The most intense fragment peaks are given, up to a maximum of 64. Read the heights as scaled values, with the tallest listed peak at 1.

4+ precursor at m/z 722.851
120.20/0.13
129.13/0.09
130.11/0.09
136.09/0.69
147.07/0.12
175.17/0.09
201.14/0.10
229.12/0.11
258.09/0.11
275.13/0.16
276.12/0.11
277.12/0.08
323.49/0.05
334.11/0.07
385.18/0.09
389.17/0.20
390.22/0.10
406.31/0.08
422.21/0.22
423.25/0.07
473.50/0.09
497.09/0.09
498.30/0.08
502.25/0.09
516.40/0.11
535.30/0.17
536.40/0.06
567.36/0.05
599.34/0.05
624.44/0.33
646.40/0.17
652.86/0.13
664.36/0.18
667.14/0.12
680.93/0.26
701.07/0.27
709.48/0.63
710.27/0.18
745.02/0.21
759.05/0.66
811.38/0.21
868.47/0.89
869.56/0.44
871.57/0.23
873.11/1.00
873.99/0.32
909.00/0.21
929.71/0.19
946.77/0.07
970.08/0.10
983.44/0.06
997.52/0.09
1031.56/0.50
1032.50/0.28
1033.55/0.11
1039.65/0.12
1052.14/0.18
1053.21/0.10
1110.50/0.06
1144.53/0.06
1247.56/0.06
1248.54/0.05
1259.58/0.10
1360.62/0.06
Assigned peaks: y1 +K (147.07); y2 +Q (275.13); y3 +F (422.21); y4 +I (535.30); y5 +E (664.36); y6 +F (811.38); y6(2+) (406.31); y7 +G (868.47); y8 +Y (1031.56); y8(2+) (516.40); y9 +I (1144.53); y10 +D (1259.58); b9(2+) (567.36); b10 +N (1247.56); b10(2+) (624.44); b11 +I (1360.62); b11(2+) (680.93); b12(2+) +G (709.48); b12(3+) (473.50); b13(2+) +V (759.05); b15(2+) +LD (873.11); b16(2+) +I (929.71); b18(2+) +YG (1039.65); y2-NH3 (258.09); y5-H2O (646.40); a2 (175.17); imm. F (120.20); imm. Y (136.09); y3+i (423.25); y4+i (536.40); y7+i (869.56); y8+i (1032.50); b10+i (1248.54)
Best hit: AMEKDHEEYNIGVLDIYGFEIFQK
Estimated confidence: 99%
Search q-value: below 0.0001 | Taxon: Mus musculus | Precursor neutral mass: 2887.375 Da | Residues the ladder does not order: A1-Y9

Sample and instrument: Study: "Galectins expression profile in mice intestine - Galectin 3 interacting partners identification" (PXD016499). Origin (species): Mus musculus. Sample details: strain: C57BL/6; material: jejunum enterocytes. Proteins were cut into peptides with trypsin. The peptide ions were fragmented by HCD. Fragment m/z values are accurate only to about 0.5.